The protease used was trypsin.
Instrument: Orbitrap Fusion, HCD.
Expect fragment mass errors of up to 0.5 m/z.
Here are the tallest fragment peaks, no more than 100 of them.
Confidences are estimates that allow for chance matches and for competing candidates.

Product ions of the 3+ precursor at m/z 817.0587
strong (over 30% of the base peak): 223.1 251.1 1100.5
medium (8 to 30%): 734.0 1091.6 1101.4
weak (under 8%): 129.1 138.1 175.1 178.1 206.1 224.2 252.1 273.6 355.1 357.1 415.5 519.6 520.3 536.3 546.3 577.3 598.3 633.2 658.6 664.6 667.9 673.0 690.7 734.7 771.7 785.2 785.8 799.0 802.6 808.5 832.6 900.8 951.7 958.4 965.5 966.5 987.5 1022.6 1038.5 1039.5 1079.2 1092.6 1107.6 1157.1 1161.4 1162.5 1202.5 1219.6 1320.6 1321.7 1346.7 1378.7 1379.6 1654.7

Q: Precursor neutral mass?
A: A neutral mass of 2448.154 Da follows from (m/z − 1.00728) × 3.

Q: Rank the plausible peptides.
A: HLPEATHHFPEDYITDRSQR - 99%

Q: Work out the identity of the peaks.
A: y1 (175.1), y4 (546.3), y4++ (273.6), y8 (1038.5), y9++ (577.3), y13++ (832.6), y15++ (951.7), y16++ (987.5), y16+++ (658.6), y18++ (1100.5), y18+++ (734.0), y19+++ (771.7), b2 (251.1), a2 (223.1), y8 isotope (1039.5)

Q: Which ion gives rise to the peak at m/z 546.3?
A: The ion y4 gives the peak at m/z 546.3; it corresponds to the last 4 residues (RSQR), charge 1+.

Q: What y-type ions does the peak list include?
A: y1, y4, y8, y9, y13, y15, y16, y18 and y19.